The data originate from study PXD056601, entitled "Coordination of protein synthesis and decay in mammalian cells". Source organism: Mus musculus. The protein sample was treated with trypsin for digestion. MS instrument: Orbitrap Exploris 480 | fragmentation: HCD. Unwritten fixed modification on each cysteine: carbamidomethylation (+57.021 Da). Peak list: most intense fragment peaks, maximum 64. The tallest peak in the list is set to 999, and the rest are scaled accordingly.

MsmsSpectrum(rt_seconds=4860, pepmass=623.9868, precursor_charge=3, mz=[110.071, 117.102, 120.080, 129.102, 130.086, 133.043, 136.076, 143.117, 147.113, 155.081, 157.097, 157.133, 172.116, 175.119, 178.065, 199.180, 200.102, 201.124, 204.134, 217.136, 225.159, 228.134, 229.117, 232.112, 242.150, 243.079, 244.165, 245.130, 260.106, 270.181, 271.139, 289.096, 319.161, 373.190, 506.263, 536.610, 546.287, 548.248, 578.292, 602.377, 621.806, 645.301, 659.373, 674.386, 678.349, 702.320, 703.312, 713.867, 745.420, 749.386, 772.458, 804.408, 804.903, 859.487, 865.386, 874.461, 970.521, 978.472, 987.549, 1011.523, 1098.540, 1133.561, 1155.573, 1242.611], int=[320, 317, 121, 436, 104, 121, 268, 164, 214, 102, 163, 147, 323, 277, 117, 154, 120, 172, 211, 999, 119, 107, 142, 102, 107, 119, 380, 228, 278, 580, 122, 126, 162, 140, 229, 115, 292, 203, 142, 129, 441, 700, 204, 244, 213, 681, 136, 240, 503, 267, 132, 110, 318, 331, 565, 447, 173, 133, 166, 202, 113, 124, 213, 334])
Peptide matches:
1) MLQAALSGSHEASGEILR, secure
PTMs: none
Monoisotopic mass: 1868.9414 Da
Error: -1.5 ppm
Bonds covered: 11 of 17
Organism: Mus musculus
Fragment matches: a(2) (217.136), y(7) (745.420), y(8) (874.461), y(12)++ (621.806), y(12) (1242.611), imm H (110.071), y(16)-NH3++ (804.903), y(1) (175.119), y(15)++ (749.386), y(6) (674.386), y(14)++ (713.867), y(9)++ (506.263), b(2) (245.130), y(13)++ (678.349), y(11) (1155.573), y(9) (1011.523), y(11)++ (578.292), b(3) (373.190), QAA internal (271.139), y(16)-H2O++ (804.408)
Probable co-eluting peptide: VCQSLINLDGK (2+, m/z 623.82): y(1) (147.113), y(2) (204.134), b(2) (260.106), y(3) (319.161), y(5) (546.287), y(6) (659.373), y(7) (772.458), y(8) (859.487), y(9) (987.549)